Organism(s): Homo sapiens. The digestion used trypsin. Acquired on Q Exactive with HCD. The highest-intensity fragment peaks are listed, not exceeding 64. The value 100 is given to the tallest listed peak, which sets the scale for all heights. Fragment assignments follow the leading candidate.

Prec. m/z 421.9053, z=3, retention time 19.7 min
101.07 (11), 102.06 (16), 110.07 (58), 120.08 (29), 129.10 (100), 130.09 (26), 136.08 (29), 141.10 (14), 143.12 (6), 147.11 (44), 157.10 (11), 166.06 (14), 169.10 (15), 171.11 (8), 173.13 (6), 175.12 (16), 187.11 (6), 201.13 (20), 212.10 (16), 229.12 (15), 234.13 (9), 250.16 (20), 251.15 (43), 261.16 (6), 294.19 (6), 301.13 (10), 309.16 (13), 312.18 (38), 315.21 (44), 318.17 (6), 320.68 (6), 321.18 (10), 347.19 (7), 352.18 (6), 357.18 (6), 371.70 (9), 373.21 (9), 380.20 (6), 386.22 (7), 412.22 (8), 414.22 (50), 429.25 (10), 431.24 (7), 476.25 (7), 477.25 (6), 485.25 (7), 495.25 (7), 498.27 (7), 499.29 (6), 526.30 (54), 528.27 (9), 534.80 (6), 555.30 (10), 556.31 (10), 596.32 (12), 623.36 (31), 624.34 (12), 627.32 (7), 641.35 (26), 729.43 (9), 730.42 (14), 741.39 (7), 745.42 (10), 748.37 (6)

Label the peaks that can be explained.
147.11 = y1 +K; 315.21 = y3 +PA; 429.25 = y4 +N; 526.30 = y5 +P; 623.36 = y6 +P; 312.18 = y6 2+; 251.15 = b2 +IH; 414.22 = b3 +Y; 641.35 = b5 +IN; 321.18 = b5 2+; 129.10 = y1-H2O; 130.09 = y1-NH3; 201.13 = y2-NH3; 412.22 = y4-NH3; 386.22 = a3; 141.10 = int(PA-CO); 169.10 = int(PA); 212.10 = int(NP); 301.13 = int(HY); 309.16 = int(NPP); 380.20 = int(PNPA); 477.25 = int(PPNPA); 110.07 = imm H; 136.08 = imm Y

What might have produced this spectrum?
IHYINPPNPAK
ID confidence: 99%

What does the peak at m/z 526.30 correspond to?
The peak at m/z 526.30 is y5: the last 5 residues (PNPAK), charge 1+.